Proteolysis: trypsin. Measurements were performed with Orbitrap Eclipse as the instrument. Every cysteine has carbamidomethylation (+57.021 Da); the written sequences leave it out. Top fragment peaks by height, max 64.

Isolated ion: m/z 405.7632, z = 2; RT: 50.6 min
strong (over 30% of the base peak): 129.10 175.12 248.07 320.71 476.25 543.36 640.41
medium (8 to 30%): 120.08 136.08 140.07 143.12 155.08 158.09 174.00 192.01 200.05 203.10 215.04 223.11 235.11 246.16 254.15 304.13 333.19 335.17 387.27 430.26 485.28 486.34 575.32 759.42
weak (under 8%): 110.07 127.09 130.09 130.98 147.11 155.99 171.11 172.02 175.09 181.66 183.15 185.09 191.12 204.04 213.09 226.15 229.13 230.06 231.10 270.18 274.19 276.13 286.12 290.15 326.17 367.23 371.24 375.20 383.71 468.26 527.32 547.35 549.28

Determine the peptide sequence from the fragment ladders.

Since the precursor at m/z 405.7632 has charge 2+, its neutral mass is 809.512 Da.

Reading from the C-terminal end, the y series starts at water plus a proton (19.018):
y1 175.12: +156.10 = R
y2 274.19: +99.07 = V
y3 387.27: +113.08 = L/I
y4 486.34: +99.07 = V
y5 543.36: +57.02 = G
y6 640.41: +97.05 = P
Going from the last y ion to the whole peptide (MH+): 170.11 = possibly A + V, or G + L/I (order not shown)

From these steps alone: [170.11 Da]PGVLVR. Leu and Ile weigh the same, so both are written L.

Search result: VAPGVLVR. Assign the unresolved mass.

- VA: calculated 170.106, observed 170.11
Total: 809.512 Da calculated, 809.512 Da from the precursor.

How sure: 0.99
Interpreted peaks: 143.12 is a2; 158.09 is y1-NH3; 171.11 is b2; 175.12 is y1; 254.15 is int. PGV; 270.18 is int. GVL; 274.19 is y2; 320.71 is y6++; 367.23 is int. PGVL; 387.27 is y3; 486.34 is y4; 543.36 is y5; 640.41 is y6
Likely also present: KTTVPLVTEAR, charge 3, m/z 405.57; its peaks: 246.16 is y2; 375.20 is y3; 430.26 is b4; 476.25 is y4; 575.32 is y5